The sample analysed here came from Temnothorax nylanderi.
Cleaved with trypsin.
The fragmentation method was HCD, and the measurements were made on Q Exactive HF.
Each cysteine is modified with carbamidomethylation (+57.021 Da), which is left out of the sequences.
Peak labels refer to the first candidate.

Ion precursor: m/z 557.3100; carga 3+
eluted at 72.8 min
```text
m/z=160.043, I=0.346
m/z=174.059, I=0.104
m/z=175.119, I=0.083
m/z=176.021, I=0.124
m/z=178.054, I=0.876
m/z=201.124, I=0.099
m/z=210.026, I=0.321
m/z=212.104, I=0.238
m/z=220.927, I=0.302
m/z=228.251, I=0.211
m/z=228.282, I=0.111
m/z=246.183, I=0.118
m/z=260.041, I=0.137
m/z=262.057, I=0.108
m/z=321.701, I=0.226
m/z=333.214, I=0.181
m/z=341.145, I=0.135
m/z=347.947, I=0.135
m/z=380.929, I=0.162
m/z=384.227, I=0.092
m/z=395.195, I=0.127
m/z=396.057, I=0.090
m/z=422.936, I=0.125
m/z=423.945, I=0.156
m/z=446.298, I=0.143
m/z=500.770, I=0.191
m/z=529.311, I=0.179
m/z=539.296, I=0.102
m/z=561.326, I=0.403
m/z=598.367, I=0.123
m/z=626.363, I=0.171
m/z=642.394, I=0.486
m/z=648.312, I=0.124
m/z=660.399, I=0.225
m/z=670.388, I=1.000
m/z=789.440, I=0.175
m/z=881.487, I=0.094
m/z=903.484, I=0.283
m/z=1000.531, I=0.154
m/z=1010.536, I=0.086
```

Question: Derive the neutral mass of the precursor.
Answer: Result 1668.908 Da; calc: (m/z − 1.00728) × 3.

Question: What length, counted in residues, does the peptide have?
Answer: It has 15 residues.

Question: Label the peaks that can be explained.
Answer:
246.183  y2
333.214  y3
446.298  y4
561.326  y5
660.399  y6
789.440  y7
903.484  y8
1000.531  y9
500.770  y9++
670.388  b6
384.227  b7++
881.487  b8
1010.536  b9
642.394  y6-H2O
539.296  b5-H2O
201.124  internal LS
212.104  internal PN
341.145  internal PNE

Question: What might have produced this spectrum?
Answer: ALRDTLPNEVDLSVK [0.99]

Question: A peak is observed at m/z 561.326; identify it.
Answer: The peak at m/z 561.326 comes from y5, that is, the last 5 residues (DLSVK), charge 1+.